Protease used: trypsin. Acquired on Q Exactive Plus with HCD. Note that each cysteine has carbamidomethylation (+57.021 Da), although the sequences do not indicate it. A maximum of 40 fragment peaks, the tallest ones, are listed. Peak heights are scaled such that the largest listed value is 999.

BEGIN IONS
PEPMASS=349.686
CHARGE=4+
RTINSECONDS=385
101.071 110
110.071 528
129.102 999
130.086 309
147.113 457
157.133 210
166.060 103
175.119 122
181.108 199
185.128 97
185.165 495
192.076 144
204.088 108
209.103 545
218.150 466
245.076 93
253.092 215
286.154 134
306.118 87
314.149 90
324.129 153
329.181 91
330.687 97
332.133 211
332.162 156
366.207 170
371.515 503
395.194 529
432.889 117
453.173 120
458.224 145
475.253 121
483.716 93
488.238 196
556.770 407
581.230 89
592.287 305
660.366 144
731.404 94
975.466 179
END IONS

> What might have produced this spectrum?
VIAHDEAGKQEAK
Estimated confidence: 0.99

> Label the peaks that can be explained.
129.102 [y1-H2O], 209.103 [AH internal], 395.194 [y11 3+], 110.071 [imm. H], 371.515 [y10 3+], 185.165 [a2], 218.150 [y2], 147.113 [y1], 556.770 [y10 2+], 130.086 [y1-NH3], 592.287 [y11 2+], 253.092 [HD internal], 157.133 [IA-CO internal], 181.108 [AH-CO internal], 488.238 [y9 2+], 975.466 [y9], 366.207 [y7 2+], 324.129 [AHD internal], 458.224 [y4-NH3], 660.366 [y6], 475.253 [y4], 453.173 [AHDE internal], 432.889 [y12 3+], 101.071 [imm. Q], 185.128 [IA internal], 330.687 [y6 2+], 731.404 [y7], 245.076 [DE internal], 329.181 [y3-H2O]